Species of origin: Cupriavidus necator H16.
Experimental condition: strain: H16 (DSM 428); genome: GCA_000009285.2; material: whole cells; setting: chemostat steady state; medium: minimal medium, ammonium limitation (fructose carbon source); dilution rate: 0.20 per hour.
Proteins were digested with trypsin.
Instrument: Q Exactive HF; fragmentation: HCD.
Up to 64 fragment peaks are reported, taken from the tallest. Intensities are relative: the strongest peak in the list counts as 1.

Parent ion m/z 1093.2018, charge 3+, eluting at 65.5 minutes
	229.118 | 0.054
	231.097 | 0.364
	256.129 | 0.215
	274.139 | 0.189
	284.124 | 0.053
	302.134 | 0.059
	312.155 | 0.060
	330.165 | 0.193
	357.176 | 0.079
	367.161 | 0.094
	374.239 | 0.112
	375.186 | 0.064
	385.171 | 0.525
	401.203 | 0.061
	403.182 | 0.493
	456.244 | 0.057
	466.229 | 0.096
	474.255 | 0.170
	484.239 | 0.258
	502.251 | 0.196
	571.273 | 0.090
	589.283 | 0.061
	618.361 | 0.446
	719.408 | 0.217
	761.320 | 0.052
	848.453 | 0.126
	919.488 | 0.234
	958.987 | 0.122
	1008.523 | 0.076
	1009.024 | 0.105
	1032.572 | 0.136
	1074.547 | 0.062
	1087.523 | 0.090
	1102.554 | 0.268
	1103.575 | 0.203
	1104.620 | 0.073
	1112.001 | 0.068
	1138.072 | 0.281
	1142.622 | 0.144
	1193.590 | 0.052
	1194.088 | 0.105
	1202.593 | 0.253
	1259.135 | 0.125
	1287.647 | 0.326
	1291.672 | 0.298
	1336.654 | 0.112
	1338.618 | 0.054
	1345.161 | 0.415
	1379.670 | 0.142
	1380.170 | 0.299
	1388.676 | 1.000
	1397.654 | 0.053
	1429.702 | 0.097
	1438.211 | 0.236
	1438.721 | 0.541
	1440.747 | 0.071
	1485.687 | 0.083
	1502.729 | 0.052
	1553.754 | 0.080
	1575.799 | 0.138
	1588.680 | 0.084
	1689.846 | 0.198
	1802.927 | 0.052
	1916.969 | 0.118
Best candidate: TATEVSN[+0.9840]GLEAGMVNINHFGMALAETPFGGIK (prob. 0.99)
Mods: deamidation on N7
Mass error: +1.2 ppm
Residues whose order the peaks leave open: T1-T3, G12-M13, H18-F19, G20-A22, P27-F28, G29-K32
Explained peaks:
	229.118 | 0.054 int. EV
	231.097 | 0.364 int. TE
	256.129 | 0.215 b3-H2O
	274.139 | 0.189 b3
	284.124 | 0.053 int. ATE-H2O
	302.134 | 0.059 int. ATE
	312.155 | 0.060 int. TEV-H2O
	330.165 | 0.193 int. TEV
	357.176 | 0.079 none
	367.161 | 0.094 none
	374.239 | 0.112 y4
	375.186 | 0.064 a4
	385.171 | 0.525 b4-H2O
	401.203 | 0.061 int. ATEV
	403.182 | 0.493 b4
	456.244 | 0.057 none
	466.229 | 0.096 none
	474.255 | 0.170 a5
	484.239 | 0.258 b5-H2O
	502.251 | 0.196 b5
	571.273 | 0.090 b6-H2O
	589.283 | 0.061 b6
	618.361 | 0.446 y6
	719.408 | 0.217 y7
	761.320 | 0.052 none
	848.453 | 0.126 y8
	919.488 | 0.234 y9
	958.987 | 0.122 y18^2
	1008.523 | 0.076 y19^2
	1009.024 | 0.105 y19^2 13C
	1032.572 | 0.136 y10
	1074.547 | 0.062 none
	1087.523 | 0.090 parent-NH3^3
	1102.554 | 0.268 y21^2
	1103.575 | 0.203 none
	1104.620 | 0.073 none
	1112.001 | 0.068 none
	1138.072 | 0.281 y22^2
	1142.622 | 0.144 none
	1193.590 | 0.052 y23-H2O^2
	1194.088 | 0.105 y23-NH3^2
	1202.593 | 0.253 y23^2
	1259.135 | 0.125 y24^2
	1287.647 | 0.326 y25^2
	1291.672 | 0.298 y13
	1336.654 | 0.112 y26-NH3^2
	1338.618 | 0.054 none
	1345.161 | 0.415 y26^2
	1379.670 | 0.142 y27-H2O^2
	1380.170 | 0.299 y27-NH3^2
	1388.676 | 1.000 y27^2
	1397.654 | 0.053 none
	1429.702 | 0.097 y28-NH3^2
	1438.211 | 0.236 y28^2
	1438.721 | 0.541 y28^2 13C
	1440.747 | 0.071 none
	1485.687 | 0.083 none
	1502.729 | 0.052 y29^2
	1553.754 | 0.080 none
	1575.799 | 0.138 y15
	1588.680 | 0.084 none
	1689.846 | 0.198 y16
	1802.927 | 0.052 y17
	1916.969 | 0.118 y18